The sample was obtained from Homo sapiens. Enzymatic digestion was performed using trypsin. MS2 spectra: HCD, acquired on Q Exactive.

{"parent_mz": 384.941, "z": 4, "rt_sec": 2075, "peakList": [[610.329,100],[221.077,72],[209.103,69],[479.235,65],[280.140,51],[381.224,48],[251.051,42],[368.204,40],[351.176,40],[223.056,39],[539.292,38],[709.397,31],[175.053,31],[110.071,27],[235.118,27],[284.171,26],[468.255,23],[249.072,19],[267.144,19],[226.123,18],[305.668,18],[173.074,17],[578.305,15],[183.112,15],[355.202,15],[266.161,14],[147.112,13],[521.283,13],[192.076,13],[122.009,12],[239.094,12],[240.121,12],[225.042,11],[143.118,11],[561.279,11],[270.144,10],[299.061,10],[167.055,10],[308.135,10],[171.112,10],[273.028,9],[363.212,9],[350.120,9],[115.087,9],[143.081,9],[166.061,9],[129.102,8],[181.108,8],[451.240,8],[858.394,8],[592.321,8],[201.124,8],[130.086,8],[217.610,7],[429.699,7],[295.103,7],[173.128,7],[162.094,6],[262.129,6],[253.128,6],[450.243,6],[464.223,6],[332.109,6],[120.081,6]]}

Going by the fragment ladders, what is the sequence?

A precursor at m/z 384.941 with charge 4+ means a neutral mass of 1535.735 Da.

y ladder, read from the C-terminal end, beginning with water plus a proton (19.018):
y1 147.112: +128.094 = K
y2 284.171: +137.059 = H
y3 381.224: +97.053 = P
y4 468.255: +87.031 = S
y5 539.292: +71.037 = A
y6 610.329: +71.037 = A
y7 709.397: +99.068 = V
y8 858.394: +148.997 = C(+45.99)
How far from the last y ion to MH+? 678.35 = a stretch that the mass alone does not identify

From the N-terminus, the b series, with one proton (1.007) as its origin:
b2 209.103: +208.096 = maybe A + H; order not shown
b3 280.140: +71.037 = A
b4 351.176: +71.036 = A
b5 479.235: +128.059 = Q
b6 578.305: +99.070 = V

Between the cleavages of b 578.305 and y 858.394, by the precursor mass: 101.05 = T

Sequence with mass gaps: <208.096>AAQVTC(mmts)VAASPHK.

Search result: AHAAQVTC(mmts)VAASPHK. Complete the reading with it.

208.096 Da is AH, whose residues add up to 208.096.
Calculated mass 1535.734 Da; observed 1535.735 Da.

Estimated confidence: 99%
Assigned peaks: 110.071 [Imm-H], 115.087 [internal AA-CO], 129.102 [y1-H2O], 130.086 [y1-NH3], 143.081 [internal AA], 143.118 [internal VA-CO], 147.112 [y1], 171.112 [internal VA], 173.128 [internal VT-CO], 181.108 [a2], 183.112 [internal VT-H2O], 201.124 [internal VT], 209.103 [b2], 221.077 [internal C(mmts)V-CO], 223.056 [internal TC(mmts)-CO], 235.118 [internal PH], 240.121 [b5(2+)], 249.072 [internal C(mmts)V], 251.051 [internal TC(mmts)], 262.129 [b3-H2O], 266.161 [y2-H2O], 267.144 [y2-NH3], 280.140 [b3], 284.171 [y2], 305.668 [y6(2+)], 332.109 [internal VTC(mmts)-H2O], 350.120 [internal VTC(mmts)], 351.176 [b4], 355.202 [y7(2+)], 363.212 [y3-H2O], 381.224 [y3], 429.699 [y8(2+)], 450.243 [y4-H2O], 451.240 [a5], 468.255 [y4], 479.235 [b5], 521.283 [y5-H2O], 539.292 [y5], 561.279 [b6-NH3], 578.305 [b6], 592.321 [y6-H2O], 610.329 [y6], 709.397 [y7], 858.394 [y8]